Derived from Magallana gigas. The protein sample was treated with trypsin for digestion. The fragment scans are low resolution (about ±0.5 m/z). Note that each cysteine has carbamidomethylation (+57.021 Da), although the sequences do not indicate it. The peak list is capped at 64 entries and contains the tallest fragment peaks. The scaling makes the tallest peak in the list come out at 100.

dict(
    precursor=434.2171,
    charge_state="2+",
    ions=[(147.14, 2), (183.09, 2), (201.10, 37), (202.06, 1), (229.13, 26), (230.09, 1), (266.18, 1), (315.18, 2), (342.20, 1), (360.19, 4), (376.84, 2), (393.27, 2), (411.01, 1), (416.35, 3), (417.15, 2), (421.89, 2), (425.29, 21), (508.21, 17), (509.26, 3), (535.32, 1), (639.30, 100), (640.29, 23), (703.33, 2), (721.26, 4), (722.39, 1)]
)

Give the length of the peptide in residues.
Peptide length = 7 residues.

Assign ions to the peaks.
y1+ 147.14; y3+ 393.27; y4+ 508.21; y5+ 639.30; b2+ 229.13; b3+ 360.19; b6+ 721.26; b3-H2O+ 342.20; b6-H2O+ 703.33; a2+ 201.10; precursor-H2O++ 425.29; y4+ isotope 509.26; y5+ isotope 640.29; b6+ isotope 722.39

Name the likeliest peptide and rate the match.
DLMDFVK
Confidence in the match: very strong, 99%

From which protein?
E3 ubiquitin-protein ligase TRIM33 (CGI_10011327, K1QB30), residues 124 to 130 (other genes whose proteins hold it: 5).

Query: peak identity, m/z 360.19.
m/z 360.19 is b3+: the first 3 residues (DLM), charge 1+.

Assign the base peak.
The annotation at m/z 639.30 is y5+, which stands for the last 5 residues (MDFVK), charge 1+.

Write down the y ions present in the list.
y1, y3, y4 and y5.